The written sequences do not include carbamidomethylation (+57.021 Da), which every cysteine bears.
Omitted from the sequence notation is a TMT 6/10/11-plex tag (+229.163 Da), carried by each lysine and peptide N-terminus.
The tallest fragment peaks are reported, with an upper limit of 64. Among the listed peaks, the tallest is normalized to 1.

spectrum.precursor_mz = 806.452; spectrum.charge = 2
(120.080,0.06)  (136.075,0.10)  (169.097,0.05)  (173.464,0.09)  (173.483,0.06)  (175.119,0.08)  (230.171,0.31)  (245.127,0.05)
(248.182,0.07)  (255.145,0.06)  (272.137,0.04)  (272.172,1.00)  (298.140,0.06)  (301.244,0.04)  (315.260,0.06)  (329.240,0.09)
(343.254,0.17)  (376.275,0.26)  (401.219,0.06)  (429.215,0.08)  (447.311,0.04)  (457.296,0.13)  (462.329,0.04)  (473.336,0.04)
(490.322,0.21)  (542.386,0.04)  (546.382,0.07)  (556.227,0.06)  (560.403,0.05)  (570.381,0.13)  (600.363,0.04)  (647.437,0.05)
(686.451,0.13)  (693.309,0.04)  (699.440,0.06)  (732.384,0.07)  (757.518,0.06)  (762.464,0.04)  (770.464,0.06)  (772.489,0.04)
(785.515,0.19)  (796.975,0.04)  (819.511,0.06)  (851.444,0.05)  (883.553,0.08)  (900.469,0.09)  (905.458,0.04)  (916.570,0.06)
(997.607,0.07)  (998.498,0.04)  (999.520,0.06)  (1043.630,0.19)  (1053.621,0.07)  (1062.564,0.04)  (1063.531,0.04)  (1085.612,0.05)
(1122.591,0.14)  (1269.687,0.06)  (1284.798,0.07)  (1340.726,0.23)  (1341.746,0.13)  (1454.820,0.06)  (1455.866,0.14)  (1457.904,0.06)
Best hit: LFPVVPDVEDPR [0.99]
Mods: only the fixed ones
Elemental formula: C72[13C]4H119N16[15N]O21
Calculated monoisotopic mass: 1610.8871 Da
Matched intensity: 46%
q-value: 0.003
Taxon: Chlamydomonas reinhardtii
Residues the ladder does not order: P3-V4, P6-D7, V8-D10
Annotated peaks:
- y2, 272.17
- tag ion, 230.17
- b10, 1340.73
- b2, 490.32
- b5, 785.52
- b1, 343.25
- y10, 1122.59
- b4, 686.45
- y1, 175.12
- b7, 997.61
- a1, 315.26
- immonium F, 120.08
- y2-NH3, 255.15
- a5, 757.52
- internal-PDVED, 556.23
- a2, 462.33

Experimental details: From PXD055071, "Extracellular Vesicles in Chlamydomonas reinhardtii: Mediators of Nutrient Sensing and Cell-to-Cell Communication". Sample organism: Chlamydomonas reinhardtii. Sample details: material: extracellular vesicles from culture medium. Proteins were subjected to digestion with trypsin. Spectra were recorded on Orbitrap Fusion using HCD fragmentation.